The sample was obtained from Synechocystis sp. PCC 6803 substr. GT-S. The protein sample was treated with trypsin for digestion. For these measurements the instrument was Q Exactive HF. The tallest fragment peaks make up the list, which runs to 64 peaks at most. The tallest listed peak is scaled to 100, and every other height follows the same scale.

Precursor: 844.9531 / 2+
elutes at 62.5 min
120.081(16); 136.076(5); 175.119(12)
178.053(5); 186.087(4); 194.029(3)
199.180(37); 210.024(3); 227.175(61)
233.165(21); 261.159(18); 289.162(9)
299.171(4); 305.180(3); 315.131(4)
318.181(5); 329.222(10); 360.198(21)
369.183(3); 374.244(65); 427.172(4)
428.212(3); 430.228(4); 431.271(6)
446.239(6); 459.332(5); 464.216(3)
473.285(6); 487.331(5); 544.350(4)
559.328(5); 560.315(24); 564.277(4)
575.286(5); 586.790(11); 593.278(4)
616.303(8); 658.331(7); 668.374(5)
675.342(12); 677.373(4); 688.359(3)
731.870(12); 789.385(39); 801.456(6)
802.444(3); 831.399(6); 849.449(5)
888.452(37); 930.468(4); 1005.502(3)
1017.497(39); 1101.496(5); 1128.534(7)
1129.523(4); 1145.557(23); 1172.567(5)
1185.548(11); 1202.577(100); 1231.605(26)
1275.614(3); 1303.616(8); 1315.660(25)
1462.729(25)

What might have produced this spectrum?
{"IIFLGQEVNDSIANR": "99%"}

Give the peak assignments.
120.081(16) F immonium; 136.076(5) unassigned; 175.119(12) y1
178.053(5) unassigned; 186.087(4) internal-GQ; 194.029(3) unassigned
199.180(37) a2; 210.024(3) unassigned; 227.175(61) b2
233.165(21) internal-IF-CO; 261.159(18) internal-IF; 289.162(9) y2
299.171(4) internal-LGQ; 305.180(3) unassigned; 315.131(4) internal-GQE
318.181(5) internal-FLG; 329.222(10) unassigned; 360.198(21) y3
369.183(3) unassigned; 374.244(65) b3; 427.172(4) unassigned
428.212(3) internal-LGQE; 430.228(4) unassigned; 431.271(6) unassigned
446.239(6) internal-FLGQ; 459.332(5) a4; 464.216(3) unassigned
473.285(6) y4; 487.331(5) b4; 544.350(4) b5
559.328(5) unassigned; 560.315(24) y5; 564.277(4) y10-H2O^2+
575.286(5) unassigned; 586.790(11) unassigned; 593.278(4) y11-NH3^2+
616.303(8) unassigned; 658.331(7) y12^2+; 668.374(5) unassigned
675.342(12) y6; 677.373(4) unassigned; 688.359(3) unassigned
731.870(12) y13^2+; 789.385(39) y7; 801.456(6) b7
802.444(3) unassigned; 831.399(6) unassigned; 849.449(5) unassigned
888.452(37) y8; 930.468(4) unassigned; 1005.502(3) unassigned
1017.497(39) y9; 1101.496(5) unassigned; 1128.534(7) y10-NH3
1129.523(4) unassigned; 1145.557(23) y10; 1172.567(5) unassigned
1185.548(11) y11-NH3; 1202.577(100) y11; 1231.605(26) unassigned
1275.614(3) unassigned; 1303.616(8) unassigned; 1315.660(25) y12
1462.729(25) y13